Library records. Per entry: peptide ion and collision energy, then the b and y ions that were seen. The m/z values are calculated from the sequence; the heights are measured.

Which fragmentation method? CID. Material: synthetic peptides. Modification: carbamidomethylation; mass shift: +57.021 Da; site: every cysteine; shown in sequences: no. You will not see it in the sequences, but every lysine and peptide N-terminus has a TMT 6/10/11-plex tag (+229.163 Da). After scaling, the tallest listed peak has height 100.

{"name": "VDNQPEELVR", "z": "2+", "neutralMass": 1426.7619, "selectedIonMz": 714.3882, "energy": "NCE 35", "mz": [274.1874,329.2386,387.2714,444.2656,516.3140,558.3085,645.3566,686.3671,742.4094,783.4199,870.4680,912.4624,984.5109,1041.5050,1099.5378,1154.5891,1253.6575], "intensity": [1.00,16.00,21.00,87.01,35.01,14.00,2.00,64.99,33.01,2.00,9.00,33.01,100.00,39.99,33.01,18.01,24.00], "ann": ["y2","b1","y3","b2","y4","b3","y5","b4","y6","b5","y7","b6","y8","b7","y9","b8","b9"]}

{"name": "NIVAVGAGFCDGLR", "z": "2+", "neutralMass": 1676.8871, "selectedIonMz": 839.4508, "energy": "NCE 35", "mz": [344.2131,345.2245,412.6896,457.2972,460.2514,556.3656,620.2820,627.4027,726.4711,767.3505,783.4926,824.3719,854.5297,895.4091,911.5512,952.4305,1051.4989,1058.6196,1122.5360,1218.6503,1221.6045,1333.6772,1334.6885,1390.6986,1503.7827], "intensity": [52.00,83.98,1.00,68.02,3.00,70.02,6.00,87.99,83.01,8.00,28.00,22.00,18.01,15.00,11.00,100.00,46.00,10.00,81.01,4.00,72.02,83.98,66.99,4.00,10.00], "ann": ["b1","y3","y7++","b2","y4","b3","y5","b4","b5","y6","b6","y7","b7","y8","b8","y9","y10","b9","y11","b10","y12","b11","y13","b12","b13"]}

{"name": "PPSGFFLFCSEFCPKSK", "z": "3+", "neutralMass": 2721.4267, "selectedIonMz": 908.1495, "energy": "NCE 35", "mz": [376.2757,459.3128,463.3078,511.3078,539.3282,568.3292,612.8624,677.3837,715.3976,720.8997,800.9150,820.5657,862.4661,874.4492,917.6184,930.9913,975.5501,1004.5255,1077.6490,1106.5704,1122.6185,1130.5704,1150.0864,1174.0864,1198.6128,1224.7175,1282.6492,1353.7601,1369.6812,1440.7921,1498.7238,1600.8228,1645.7922,1747.8911,1805.8229], "intensity": [26.42,32.08,11.32,3.78,18.87,3.78,37.74,9.44,13.21,9.44,15.10,13.21,28.30,28.30,39.62,7.55,32.08,5.66,30.20,7.55,20.75,15.10,5.66,13.21,41.50,16.98,100.00,3.78,3.78,9.44,15.10,5.66,9.44,3.78,9.44], "ann": ["y1","y4++","y2","b3","y5++","b4","y6++","y7++","b5","y8++","y9++","y3","b6","y10++","y4","y11++","b7","y12++","y5","y14++","b8","b15++","y15++","b16++","y16++","y6","b9","y7","b10","y8","b11","y9","b12","y10","b13"]}

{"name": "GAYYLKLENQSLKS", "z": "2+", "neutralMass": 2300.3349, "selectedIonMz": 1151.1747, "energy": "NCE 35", "mz": [358.2288,463.3078,521.2921,576.3918,634.3943,663.4238,684.3555,698.9156,752.9586,755.9371,791.4824,797.4395,809.5006,819.9664,863.4824,891.0323,905.5254,920.0245,972.5640,1008.0825,1034.5680,1098.6534,1154.6974,1267.7815,1396.8241,1504.9099,1510.8669,1617.9940,1638.9255,1725.9576,1781.0573,1839.0416,1944.1206], "intensity": [2.00,9.00,8.00,5.00,1.00,8.00,14.00,1.00,4.00,3.00,5.00,12.00,5.00,4.00,6.00,7.00,22.00,7.00,7.00,4.00,15.00,100.00,10.00,13.00,21.00,13.00,9.00,7.00,7.00,5.00,4.00,8.00,2.00], "ann": ["b2","y2","b3","y3","b7++","y4","b4","b8++","y9++","b9++","y5","b5","y10++","b10++","b11++","y11++","y6","b12++","y12++","y13++","y7","b13++","b6","b7","b8","y9","b9","y10","b10","b11","y11","b12","y12"]}

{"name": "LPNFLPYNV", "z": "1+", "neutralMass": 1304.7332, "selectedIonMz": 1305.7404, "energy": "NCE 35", "mz": [492.2453,554.3500,605.3293,701.4184,814.5024,911.5552,963.4935,1074.6185,1188.6615], "intensity": [13.00,8.00,2.00,43.99,100.00,3.00,37.99,11.00,21.00], "ann": ["y4","b3","y5","b4","b5","b6","y8","b7","b8"]}

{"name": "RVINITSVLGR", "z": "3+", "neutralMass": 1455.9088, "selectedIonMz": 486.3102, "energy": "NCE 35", "mz": [173.1159,175.1190,193.6393,222.6501,232.1404,243.1735,266.1661,299.7155,316.6899,345.2245,356.7370,373.2320,386.2713,413.2790,430.2534,444.2929,463.8029,507.3189,531.3250,556.8531,598.4238,613.3951,632.3726,641.9059,712.4667,745.4567,825.5508,859.4996,926.5984,972.5837,1013.6305,1071.6521,1112.6989], "intensity": [1.00,16.00,7.00,1.00,7.00,9.00,1.00,6.00,2.00,31.01,60.99,2.00,4.00,24.00,2.00,32.01,25.00,56.98,77.00,91.02,5.00,50.98,100.00,58.98,13.00,17.00,5.00,7.00,1.00,3.00,3.00,2.00,3.00], "ann": ["y3++","y1","b1++","y4++","y2","b2++","y5++","b3++","y6++","y3","b4++","y7++","b1","b5++","y8++","y4","b6++","b7++","y5","b8++","b3","b9++","y6","b10++","b4","y7","b5","y8","b6","y9","b7","y10","b8"]}

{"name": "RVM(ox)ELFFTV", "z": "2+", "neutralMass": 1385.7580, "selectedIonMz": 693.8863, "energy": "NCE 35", "mz": [219.1339,366.2024,381.2125,386.2713,437.7545,485.3397,511.2887,513.2708,584.8229,626.3548,632.3751,635.3468,761.4177,874.5018,1021.5702,1168.6387,1269.6863], "intensity": [7.00,4.00,7.00,3.00,10.00,3.00,31.01,4.00,60.01,39.99,6.00,100.00,6.00,11.00,25.00,23.00,2.00], "ann": ["y2","y3","b4++","b1","b5++","b2","b6++","y4","b7++","y5","b3","b8++","b4","b5","b6","b7","b8"]}